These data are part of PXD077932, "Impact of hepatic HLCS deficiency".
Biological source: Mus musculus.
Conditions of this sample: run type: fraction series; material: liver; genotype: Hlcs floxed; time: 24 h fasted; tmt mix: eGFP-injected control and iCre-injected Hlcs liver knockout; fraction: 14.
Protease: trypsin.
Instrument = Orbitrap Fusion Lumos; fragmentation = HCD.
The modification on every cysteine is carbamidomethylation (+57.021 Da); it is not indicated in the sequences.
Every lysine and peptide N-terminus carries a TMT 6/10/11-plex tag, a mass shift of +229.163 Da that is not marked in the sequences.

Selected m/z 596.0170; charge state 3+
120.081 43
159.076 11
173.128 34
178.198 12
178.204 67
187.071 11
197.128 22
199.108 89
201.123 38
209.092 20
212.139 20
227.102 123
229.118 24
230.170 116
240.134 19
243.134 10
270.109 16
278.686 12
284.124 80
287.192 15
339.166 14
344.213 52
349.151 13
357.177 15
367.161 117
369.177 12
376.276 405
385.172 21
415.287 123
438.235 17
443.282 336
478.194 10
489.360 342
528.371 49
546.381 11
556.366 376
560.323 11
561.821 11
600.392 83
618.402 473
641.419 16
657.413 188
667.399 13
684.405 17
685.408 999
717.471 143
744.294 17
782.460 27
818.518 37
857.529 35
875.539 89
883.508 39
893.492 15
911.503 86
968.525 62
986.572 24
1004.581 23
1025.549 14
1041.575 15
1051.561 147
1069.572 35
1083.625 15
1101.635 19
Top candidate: GGVLEPEGTVEIK
Estimated confidence: 0.99
Other possibilities: -
Bond coverage: 12 of 12
Order not fixed by the main ion series: none
Ions assigned: 685.408 -> b5 | 618.402 -> y3 | 376.276 -> y1 | 556.366 -> b4 | 489.360 -> y2 | 443.282 -> b3 | 657.413 -> a5 | 1051.561 -> b9-H2O | 717.471 -> y4 | 227.102 -> internal EP | 415.287 -> a3 | 230.170 -> cleaved tag | 875.539 -> y6 | 199.108 -> internal EP-CO | 911.503 -> b7 | 600.392 -> y3-H2O | 284.124 -> internal PEG | 968.525 -> b8 | 344.213 -> b2 | 528.371 -> a4 | 883.508 -> a7 | 201.123 -> internal TV | 818.518 -> y5 | 1069.572 -> b9 | 857.529 -> y6-H2O | 173.128 -> internal TV-CO | 782.460 -> b6 | 986.572 -> y7-H2O | 229.118 -> internal VE | 1004.581 -> y7 | 385.172 -> internal PEGT | 209.092 -> internal EP-H2O | 1101.635 -> y8 | 287.192 -> b1 | 1041.575 -> a9 | 893.492 -> b7-H2O | 1083.625 -> y8-H2O | 667.399 -> b5-H2O | 187.071 -> internal EG | 159.076 -> internal GT | 243.134 -> internal LE